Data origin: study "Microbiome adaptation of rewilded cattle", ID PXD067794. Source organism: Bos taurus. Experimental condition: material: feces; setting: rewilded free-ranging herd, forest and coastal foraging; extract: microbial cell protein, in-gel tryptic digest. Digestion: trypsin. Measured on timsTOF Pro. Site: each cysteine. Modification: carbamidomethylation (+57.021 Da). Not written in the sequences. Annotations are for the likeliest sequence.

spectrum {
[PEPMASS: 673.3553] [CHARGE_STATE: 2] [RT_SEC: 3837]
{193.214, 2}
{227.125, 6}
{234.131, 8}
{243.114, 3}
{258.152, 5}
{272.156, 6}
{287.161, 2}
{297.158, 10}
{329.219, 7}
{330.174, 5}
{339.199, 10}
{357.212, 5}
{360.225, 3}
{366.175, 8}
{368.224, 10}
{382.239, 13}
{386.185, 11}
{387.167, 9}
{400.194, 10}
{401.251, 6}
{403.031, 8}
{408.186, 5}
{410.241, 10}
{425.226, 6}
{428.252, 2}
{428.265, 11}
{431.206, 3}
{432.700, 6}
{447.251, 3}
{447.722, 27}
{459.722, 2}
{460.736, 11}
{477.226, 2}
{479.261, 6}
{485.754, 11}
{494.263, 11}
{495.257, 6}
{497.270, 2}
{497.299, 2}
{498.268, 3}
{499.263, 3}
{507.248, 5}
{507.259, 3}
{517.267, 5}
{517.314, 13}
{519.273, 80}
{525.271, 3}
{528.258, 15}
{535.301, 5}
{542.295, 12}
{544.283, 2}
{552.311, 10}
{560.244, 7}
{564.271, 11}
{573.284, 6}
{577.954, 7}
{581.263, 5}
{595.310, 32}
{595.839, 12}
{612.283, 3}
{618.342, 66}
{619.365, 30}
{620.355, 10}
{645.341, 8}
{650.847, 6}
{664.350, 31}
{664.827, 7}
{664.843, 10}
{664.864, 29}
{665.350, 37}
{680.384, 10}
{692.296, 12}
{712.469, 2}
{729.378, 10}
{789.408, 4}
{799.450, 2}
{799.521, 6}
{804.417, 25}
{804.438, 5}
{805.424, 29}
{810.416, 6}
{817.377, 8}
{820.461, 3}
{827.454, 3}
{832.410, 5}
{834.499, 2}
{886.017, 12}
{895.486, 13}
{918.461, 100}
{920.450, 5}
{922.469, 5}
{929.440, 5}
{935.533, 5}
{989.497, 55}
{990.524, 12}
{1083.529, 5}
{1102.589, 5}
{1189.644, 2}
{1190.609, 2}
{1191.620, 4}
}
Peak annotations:
519.273 y4
618.342 y5 +V
804.417 y6 +W
918.461 y7 +N
989.497 y8 +A
495.257 y8 2+
1102.589 y9 +L
595.310 y10 2+ +S
357.212 b4
428.252 b5 +A
542.295 b6 +N
827.454 b8 +WV
339.199 b4-H2O
410.241 b5-H2O
525.271 b6-NH3
810.416 b8-NH3
1083.529 b10-NH3
329.219 a4
799.450 a8
664.350 prec-H2O 2+
664.843 prec-NH3 2+
Interpretation: GVSLANWVCLAR - very high, 99%
PTMs: only the fixed ones; Theoretical neutral mass: 1344.6972 Da; Precursor mass error: -0.9 ppm; Intensity explained: 43%; Bond coverage: 7 of 11; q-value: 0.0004; Order not shown by the fragments: G1-V2, C9-R12